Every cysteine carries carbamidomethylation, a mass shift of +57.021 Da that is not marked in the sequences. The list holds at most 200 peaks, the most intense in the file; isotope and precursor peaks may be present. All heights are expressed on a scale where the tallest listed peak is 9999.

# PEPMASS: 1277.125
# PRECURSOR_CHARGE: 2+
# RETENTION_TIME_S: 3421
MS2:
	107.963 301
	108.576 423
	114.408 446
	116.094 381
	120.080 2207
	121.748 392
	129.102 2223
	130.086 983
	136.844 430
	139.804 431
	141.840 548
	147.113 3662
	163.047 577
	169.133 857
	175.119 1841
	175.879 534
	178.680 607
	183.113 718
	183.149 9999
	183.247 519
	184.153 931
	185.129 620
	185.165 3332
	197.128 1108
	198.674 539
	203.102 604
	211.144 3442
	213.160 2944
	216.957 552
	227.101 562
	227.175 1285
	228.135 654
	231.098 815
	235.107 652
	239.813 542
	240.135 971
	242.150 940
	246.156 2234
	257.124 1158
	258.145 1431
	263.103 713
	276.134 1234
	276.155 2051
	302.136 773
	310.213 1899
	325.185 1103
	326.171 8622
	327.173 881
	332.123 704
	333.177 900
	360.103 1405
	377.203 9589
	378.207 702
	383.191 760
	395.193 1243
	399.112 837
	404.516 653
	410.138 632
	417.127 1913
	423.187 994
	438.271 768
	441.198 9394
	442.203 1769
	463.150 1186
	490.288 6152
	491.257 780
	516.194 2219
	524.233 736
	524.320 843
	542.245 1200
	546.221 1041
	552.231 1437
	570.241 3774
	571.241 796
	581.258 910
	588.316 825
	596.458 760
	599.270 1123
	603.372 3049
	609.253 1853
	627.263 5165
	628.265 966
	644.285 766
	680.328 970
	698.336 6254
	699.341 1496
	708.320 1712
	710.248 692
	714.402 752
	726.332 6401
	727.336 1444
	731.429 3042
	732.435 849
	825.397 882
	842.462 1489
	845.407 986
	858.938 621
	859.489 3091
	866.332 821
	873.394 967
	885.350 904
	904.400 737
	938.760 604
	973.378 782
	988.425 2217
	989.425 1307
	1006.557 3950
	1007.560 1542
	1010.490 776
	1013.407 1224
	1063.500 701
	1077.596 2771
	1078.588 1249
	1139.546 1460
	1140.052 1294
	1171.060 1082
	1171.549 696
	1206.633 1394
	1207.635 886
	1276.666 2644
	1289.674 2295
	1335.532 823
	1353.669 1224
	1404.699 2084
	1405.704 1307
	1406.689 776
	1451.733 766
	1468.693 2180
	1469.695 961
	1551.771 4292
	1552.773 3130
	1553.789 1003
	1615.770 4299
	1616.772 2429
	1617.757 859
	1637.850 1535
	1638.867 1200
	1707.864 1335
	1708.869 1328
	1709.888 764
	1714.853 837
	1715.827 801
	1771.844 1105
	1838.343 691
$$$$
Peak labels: y3 (377.203), internal-PIDD (441.198), internal-PID (326.171), y12-NH3++ (726.332), y4 (490.288), internal-PIDDEG (627.263), y13 (1615.770), y13-CH4SO (1551.771), y8 (1006.557), internal-PIDDE (570.241), y1 (147.113), a2 (185.165), y13-CH4SO 13C (1552.773), y7 (859.489), y5 (603.372), y6 (731.429), b2 (213.160), y9 (1077.596), y13 13C (1616.772), y11-CH4SO (1289.674), y1-H2O (129.102), imm(F) (120.080), y12 (1468.693), y12-CH4SO (1404.699), y2 (276.155), internal-DDEG (417.127), b3 (310.213), internal-PIDD 13C (442.203), y8 13C (1007.560), y7-NH3 (842.462), y2-H2O (258.145), internal-DDE (360.103), y10 (1206.633), y15-CH4SO (1707.864), y15-CH4SO 13C (1708.869), y12-CH4SO 13C (1405.704), y11 (1353.669), internal-DM[Oxidation]EA (463.150), y15 (1771.844), y20++ (1171.060), y13-CH4SO 13C2 (1553.789), y1-NH3 (130.086), internal-PIDDEG 13C (628.265), y12 13C (1469.695), y10 13C (1207.635), internal-PID 13C (327.173), y6 13C (732.435), y14 (1714.853), internal-PIDDE 13C (571.241), y6-NH3 (714.402), y3 13C (378.207), internal-FDM[Oxidation] (410.138)
Candidates, best first:
  VIPIDDEGVFDM[Oxidation]EAFQQLITEK (confidence 0.99)
Backbone bonds with an ion: 17 of 21
Residues whose order the peaks leave open: V1-I2, I4-E7

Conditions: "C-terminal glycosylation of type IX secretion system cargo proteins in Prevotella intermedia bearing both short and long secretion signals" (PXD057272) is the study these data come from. Source species: Prevotella intermedia ATCC 25611 = DSM 20706. Recorded for this sample: strain: ATCC 25611; medium: brain-heart infusion and tryptic soy broth with hemin, vitamin K and cysteine; time: 24 h growth. Proteins were digested with trypsin. Spectrometer: Orbitrap Fusion Lumos.